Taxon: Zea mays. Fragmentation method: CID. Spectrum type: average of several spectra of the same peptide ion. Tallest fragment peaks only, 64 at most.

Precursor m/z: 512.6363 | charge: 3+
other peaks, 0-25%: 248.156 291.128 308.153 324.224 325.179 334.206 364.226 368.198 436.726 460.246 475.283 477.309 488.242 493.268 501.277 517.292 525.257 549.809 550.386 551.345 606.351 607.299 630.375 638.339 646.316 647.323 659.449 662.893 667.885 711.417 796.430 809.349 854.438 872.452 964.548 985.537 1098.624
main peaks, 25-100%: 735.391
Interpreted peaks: 248.156: y2 +TK, 525.257: y5 +GGY, 638.339: y6 +L, 735.391: y7 +P, 368.198: y7²⁺, 872.452: y8 +H, 436.726: y8²⁺, 985.537: y9 +L, 493.268: y9²⁺, 549.809: y10²⁺ +L, 606.351: y11²⁺ +L, 662.893: y12²⁺ +I, 711.417: y13²⁺ +P, 325.179: b3 +NPI, 551.345: b5 +LL, 854.438: y8-H2O, 308.153: b3-NH3, 324.224: int PIL, 364.226: int LLH, 477.309: int LLLH, 488.242: int PLGGY, 550.386: int PILLL
Putative IDs:
1. NPILLLHPLGGYTK, 99%
Molecular formula: C73H118N18O18
Calculated mass: 1534.8871 Da
Explained intensity: 74%
Cleavages seen: 10 of 13
Stretches of unproven order: G10-Y12, T13-K14